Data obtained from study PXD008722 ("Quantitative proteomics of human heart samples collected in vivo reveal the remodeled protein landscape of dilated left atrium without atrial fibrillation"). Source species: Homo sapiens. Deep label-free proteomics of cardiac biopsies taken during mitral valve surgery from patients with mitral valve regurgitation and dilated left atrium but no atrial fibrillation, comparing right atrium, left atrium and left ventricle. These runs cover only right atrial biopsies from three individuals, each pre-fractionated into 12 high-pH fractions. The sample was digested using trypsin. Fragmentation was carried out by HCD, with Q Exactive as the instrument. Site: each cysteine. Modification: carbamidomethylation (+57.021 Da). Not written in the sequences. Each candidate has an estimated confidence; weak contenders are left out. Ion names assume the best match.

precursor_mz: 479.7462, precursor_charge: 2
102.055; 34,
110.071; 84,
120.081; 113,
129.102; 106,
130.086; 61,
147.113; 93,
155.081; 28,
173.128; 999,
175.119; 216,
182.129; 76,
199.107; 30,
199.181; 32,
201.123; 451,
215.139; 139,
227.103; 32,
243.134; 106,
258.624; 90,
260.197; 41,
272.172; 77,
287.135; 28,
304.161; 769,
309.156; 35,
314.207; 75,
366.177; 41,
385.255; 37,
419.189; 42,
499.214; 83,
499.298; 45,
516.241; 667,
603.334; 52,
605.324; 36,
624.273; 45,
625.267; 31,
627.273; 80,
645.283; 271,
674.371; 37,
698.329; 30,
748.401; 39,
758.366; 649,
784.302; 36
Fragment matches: 175.119 y1 +R, 304.161 y2 +E, 419.189 y3 +D, 516.241 y4 +P, 258.624 y4++, 645.283 y5 +E, 758.366 y6 +L, 201.123 b2 +SL, 314.207 b3 +L, 287.135 y2-NH3, 499.214 y4-NH3, 627.273 y5-H2O, 173.128 a2, 199.107 internal EP-CO, 215.139 internal LE-CO, 227.103 internal EP, 243.134 internal LE, 102.055 imm. E
Candidate sequences:
  SLLEPDER | very strong
PTMs: none
Explained intensity: 80%
Bond coverage: 6 of 7
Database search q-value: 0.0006
Protein's organism: Homo sapiens
Neutral mass: 957.478 Da
Residues whose order the peaks leave open: S1-L2